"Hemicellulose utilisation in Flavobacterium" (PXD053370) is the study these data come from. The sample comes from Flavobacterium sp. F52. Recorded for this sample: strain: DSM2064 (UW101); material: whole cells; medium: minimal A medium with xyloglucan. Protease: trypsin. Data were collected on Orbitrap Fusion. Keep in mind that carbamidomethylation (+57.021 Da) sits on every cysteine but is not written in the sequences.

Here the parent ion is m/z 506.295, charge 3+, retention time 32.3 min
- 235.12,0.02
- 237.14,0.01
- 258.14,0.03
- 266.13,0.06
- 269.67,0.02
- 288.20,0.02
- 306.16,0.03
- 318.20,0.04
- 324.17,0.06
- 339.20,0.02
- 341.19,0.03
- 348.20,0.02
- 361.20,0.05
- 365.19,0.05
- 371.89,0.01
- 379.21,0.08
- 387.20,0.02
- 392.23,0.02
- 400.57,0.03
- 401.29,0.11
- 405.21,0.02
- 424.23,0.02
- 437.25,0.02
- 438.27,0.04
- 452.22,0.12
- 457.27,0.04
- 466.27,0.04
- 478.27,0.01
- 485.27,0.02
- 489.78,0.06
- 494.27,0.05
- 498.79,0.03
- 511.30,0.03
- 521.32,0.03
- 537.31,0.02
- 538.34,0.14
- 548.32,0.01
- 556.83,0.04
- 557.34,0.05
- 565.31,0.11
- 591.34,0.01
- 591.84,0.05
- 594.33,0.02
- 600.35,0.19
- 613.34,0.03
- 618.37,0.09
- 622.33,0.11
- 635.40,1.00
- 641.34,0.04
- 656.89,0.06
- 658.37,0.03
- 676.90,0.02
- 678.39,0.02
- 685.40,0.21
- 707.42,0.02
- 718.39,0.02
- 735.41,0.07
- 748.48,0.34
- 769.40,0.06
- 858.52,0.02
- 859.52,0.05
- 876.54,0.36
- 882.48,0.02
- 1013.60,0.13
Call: FGISVHQIPHILR
Conf.: 99%
PTMs: none; Monoisotopic mass: 1515.8674 Da; Matched intensity: 82%; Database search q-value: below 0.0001; Protein match: Diaminopimelate decarboxylase (lysA, A0ABY0LP54); Residues the ladder does not order: L12-R13
Peak identities:
258.14: int(GIS)
266.13: int(HQ)
269.67: y4(2+)
288.20: y2
318.20: y5(2+)
324.17: int(SVH)
339.20: int(QIP)
348.20: int(IPH)
365.19: int(VHQ)
379.21: int(HQI)
387.20: b4-18
400.57: y10(3+)
401.29: y3
405.21: b4
437.25: int(ISVH)
438.27: y11(3+)
452.22: int(SVHQ)
457.27: y12(3+)
478.27: int(VHQI)
498.79: y8-17(2+)
521.32: y4-17
538.34: y4
548.32: y9-17(2+)
556.83: y9(2+)
557.34: y9(2+) 13C
591.34: y10-18(2+)
591.84: y10-17(2+)
600.35: y10(2+)
613.34: a6
618.37: y5-17
635.40: y5
641.34: b6
656.89: y11(2+)
676.90: y12-17(2+)
685.40: y12(2+)
748.48: y6
769.40: b7
859.52: y7-17
876.54: y7
882.48: b8
1013.60: y8